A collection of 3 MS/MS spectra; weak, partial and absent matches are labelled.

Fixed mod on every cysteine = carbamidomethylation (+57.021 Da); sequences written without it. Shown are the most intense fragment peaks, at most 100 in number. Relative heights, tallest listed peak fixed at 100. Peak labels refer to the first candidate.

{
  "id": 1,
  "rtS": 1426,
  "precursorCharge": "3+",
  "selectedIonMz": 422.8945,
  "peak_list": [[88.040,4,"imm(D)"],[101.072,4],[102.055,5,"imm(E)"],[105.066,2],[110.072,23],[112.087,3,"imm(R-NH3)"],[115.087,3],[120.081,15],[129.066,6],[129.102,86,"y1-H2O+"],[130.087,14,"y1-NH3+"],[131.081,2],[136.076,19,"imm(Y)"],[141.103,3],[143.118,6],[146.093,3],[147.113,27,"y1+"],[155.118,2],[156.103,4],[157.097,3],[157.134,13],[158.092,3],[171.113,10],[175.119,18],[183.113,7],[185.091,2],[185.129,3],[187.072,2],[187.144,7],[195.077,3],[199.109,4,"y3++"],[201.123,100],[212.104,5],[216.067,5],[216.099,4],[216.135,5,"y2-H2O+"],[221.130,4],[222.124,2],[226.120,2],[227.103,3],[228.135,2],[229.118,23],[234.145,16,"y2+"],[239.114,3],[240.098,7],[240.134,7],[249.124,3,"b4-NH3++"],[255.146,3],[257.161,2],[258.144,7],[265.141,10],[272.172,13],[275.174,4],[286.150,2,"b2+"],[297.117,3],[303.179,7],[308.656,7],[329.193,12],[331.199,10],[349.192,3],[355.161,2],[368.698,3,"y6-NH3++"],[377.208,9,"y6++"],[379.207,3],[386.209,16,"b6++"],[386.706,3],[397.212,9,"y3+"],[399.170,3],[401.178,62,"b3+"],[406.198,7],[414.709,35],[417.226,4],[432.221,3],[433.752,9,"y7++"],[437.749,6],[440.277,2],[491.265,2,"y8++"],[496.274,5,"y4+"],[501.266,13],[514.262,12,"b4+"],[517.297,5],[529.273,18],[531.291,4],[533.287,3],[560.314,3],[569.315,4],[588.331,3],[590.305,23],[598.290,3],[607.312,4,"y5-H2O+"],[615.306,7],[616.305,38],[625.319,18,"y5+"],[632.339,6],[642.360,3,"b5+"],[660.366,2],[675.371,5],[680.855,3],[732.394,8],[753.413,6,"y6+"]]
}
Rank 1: REDIKEVYSK
Confidence: 0.99
Alternative assignments: none in contention
Looks chimeric with: LGSAAAVEK, charge 2, m/z 423.24; its peaks: 171.113 (b2+), 258.144 (b3+), 517.297 (y5+), 588.331 (y6+), 675.371 (y7+), 732.394 (y8+)

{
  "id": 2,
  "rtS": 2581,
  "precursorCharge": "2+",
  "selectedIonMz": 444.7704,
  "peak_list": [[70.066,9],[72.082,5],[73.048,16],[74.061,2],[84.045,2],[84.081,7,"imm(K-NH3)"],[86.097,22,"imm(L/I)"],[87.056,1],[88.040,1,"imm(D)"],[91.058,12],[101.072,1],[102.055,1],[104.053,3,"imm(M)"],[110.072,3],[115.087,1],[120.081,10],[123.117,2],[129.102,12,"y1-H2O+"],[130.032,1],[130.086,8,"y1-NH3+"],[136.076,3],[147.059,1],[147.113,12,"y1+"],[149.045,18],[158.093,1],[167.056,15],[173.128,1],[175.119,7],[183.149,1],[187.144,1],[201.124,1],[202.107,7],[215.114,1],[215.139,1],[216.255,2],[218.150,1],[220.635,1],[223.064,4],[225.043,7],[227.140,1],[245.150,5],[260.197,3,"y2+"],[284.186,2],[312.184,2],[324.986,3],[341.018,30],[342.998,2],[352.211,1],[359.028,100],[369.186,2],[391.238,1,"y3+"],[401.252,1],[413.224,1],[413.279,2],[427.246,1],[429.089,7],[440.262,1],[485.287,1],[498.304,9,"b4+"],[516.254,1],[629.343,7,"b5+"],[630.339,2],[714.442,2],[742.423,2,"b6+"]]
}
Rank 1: RILDMIK
Confidence: 0.55
Alternative assignments: RLLDMLK (0.10)
Leucine and isoleucine cannot be told apart here.

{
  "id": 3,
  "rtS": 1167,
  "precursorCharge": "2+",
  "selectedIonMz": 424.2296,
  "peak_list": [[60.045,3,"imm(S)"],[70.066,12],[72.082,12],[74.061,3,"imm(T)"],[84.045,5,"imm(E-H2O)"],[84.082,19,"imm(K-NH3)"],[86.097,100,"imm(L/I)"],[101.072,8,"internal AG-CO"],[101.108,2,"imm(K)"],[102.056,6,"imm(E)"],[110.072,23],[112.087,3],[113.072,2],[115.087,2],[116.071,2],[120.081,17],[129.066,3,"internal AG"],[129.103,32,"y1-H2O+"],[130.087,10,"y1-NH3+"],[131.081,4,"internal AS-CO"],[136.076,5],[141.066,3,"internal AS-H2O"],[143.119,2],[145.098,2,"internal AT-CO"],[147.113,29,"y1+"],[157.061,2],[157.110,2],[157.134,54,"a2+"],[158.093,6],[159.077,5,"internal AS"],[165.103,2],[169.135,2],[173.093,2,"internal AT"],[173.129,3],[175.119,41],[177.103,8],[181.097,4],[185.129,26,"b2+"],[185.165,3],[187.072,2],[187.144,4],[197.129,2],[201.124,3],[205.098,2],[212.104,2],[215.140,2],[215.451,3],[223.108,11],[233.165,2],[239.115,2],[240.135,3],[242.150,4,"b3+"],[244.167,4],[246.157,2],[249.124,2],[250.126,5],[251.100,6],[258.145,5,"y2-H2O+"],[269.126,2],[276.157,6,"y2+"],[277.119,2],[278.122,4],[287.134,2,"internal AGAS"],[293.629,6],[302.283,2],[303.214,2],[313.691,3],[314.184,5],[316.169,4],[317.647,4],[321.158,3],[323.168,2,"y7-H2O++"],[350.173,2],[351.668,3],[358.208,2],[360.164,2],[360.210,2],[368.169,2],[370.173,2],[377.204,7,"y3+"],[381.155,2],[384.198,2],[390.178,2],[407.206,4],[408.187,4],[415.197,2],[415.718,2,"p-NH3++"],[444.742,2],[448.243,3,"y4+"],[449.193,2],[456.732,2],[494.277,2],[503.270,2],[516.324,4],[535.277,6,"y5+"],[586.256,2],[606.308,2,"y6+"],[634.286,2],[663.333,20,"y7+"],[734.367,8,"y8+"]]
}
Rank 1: LAGASATEK
Confidence: 0.99
Alternative assignments: none in contention

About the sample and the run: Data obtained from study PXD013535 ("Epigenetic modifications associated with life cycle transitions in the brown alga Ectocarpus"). Sample origin: Ectocarpus siliculosus. Recorded for this sample: strain: Ec32; material: histones from isolated nuclei; extract: acid-extracted histones, SDS-PAGE gel band, protease digest. enzyme=trypsin. Data were collected with HCD fragmentation on Q Exactive HF-X.